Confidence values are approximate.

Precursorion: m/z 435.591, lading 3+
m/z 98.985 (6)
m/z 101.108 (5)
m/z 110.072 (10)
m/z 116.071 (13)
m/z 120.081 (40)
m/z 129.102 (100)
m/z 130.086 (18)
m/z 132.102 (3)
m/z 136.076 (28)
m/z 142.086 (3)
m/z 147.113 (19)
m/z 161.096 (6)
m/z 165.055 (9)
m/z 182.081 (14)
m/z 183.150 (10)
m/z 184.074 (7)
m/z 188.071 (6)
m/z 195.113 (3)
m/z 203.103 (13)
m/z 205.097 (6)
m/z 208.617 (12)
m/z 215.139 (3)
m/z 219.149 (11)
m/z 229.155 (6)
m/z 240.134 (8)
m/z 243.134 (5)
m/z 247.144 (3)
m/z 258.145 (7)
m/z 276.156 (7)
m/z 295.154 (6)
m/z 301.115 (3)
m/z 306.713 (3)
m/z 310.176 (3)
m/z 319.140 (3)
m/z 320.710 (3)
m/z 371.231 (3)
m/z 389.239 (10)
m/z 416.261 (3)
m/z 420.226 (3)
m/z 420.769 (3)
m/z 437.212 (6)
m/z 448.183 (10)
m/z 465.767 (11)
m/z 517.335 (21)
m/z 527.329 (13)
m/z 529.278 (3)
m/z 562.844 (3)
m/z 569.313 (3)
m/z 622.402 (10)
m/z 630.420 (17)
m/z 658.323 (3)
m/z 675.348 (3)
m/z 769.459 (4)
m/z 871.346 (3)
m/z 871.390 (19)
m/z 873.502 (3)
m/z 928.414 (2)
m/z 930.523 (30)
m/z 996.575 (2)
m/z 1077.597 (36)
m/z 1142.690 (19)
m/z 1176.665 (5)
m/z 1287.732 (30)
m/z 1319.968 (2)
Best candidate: KVFGNEIKLEK
Chance of being right: 0.99
Elemental formula: C60H101N15O17 | Explained intensity: 52% | Order not shown by the fragments: N5-E6
Peak labels: 101.108 -> a(1), 120.081 -> imm. F, 129.102 -> y(1)-H2O, 130.086 -> y(1)-NH3, 147.113 -> y(1), 258.145 -> y(2)-H2O, 276.156 -> y(2), 301.115 -> int(GNE), 319.140 -> int(FGN), 371.231 -> y(3)-H2O, 389.239 -> y(3), 448.183 -> int(FGNE), 465.767 -> y(8)++, 517.335 -> y(4), 529.278 -> b(5)-NH3, 630.420 -> y(5), 658.323 -> b(6)-NH3, 675.348 -> b(6), 873.502 -> y(7), 930.523 -> y(8), 1077.597 -> y(9), 1176.665 -> y(10)

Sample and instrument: The sample analysed here came from Homo sapiens. Tumor homogenized in CHAPS lysis buffer; MHC class I peptides immunoprecipitated with W6/32 antibody beads, dried; nano-LC C18 56-min gradient on Q Exactive HF, data-dependent top-20 MS/MS. The sample: material: ovarian tumor tissue; clinical group: high-grade serous ovarian carcinoma; extract: MHC class I immunoprecipitated peptides (W6/32). Prep note: protease digestion skipped. Data were collected on Q Exactive HF.